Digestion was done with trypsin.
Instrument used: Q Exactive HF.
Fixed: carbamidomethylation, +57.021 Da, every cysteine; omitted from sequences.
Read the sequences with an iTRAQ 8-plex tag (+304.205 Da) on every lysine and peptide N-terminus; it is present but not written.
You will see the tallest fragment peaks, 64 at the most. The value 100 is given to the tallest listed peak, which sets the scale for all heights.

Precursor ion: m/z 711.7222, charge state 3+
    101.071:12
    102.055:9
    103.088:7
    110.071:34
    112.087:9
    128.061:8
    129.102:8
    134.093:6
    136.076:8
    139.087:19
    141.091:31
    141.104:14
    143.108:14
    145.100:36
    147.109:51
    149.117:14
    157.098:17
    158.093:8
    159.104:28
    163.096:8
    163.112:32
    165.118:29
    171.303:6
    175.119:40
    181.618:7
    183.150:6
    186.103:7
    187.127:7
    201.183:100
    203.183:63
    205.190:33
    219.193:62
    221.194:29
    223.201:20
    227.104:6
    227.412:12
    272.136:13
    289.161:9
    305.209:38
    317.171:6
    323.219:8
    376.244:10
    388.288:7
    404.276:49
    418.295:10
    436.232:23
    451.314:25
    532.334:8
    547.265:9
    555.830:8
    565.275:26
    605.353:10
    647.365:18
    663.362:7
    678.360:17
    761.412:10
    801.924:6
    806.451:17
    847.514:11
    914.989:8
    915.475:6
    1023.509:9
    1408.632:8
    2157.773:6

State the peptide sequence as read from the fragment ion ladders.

The precursor has m/z 711.7222 and charge 3+, which gives a neutral mass of 2132.145 Da.

y ions read from the C-terminal end; the starting point is water plus a proton (19.018):
y1 175.119: +156.101 = R
y2 289.161: +114.042 = N
y3 436.232: +147.071 = F
y4 565.275: +129.043 = E
y5 678.360: +113.085 = L/I
How far from the last y ion to MH+? 1454.79 = an unassigned stretch

From a start of one proton (1.007), the b ions read from the N-terminal end:
b1 404.276: +403.269 = V with the terminal +304.21
b2 532.334: +128.058 = Q
b3 647.365: +115.031 = D
b4 761.412: +114.047 = N
b6 1023.509: +262.097 = tentatively D + F, or M + M, order unknown

The complement of y 678.360 lies 432.29 from b 1023.509: K(+304.21)

From these steps alone: VQDN(262.097 Da)KLEFNR. Each L may be isoleucine.

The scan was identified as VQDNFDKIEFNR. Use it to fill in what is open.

262.097 Da is FD, whose residues add up to 262.095.
Whole peptide: calculated 2132.148 Da, measured 2132.145.

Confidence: very strong
Identified fragments:
101.071  immonium Q
102.055  immonium E
112.087  immonium R-NH3
158.093  y1-NH3
175.119  y1
272.136  y2-NH3
289.161  y2
404.276  b1
436.232  y3
532.334  b2
547.265  y4-H2O
555.830  y6 2+
565.275  y4
647.365  b3
678.360  y5
761.412  b4
1023.509  b6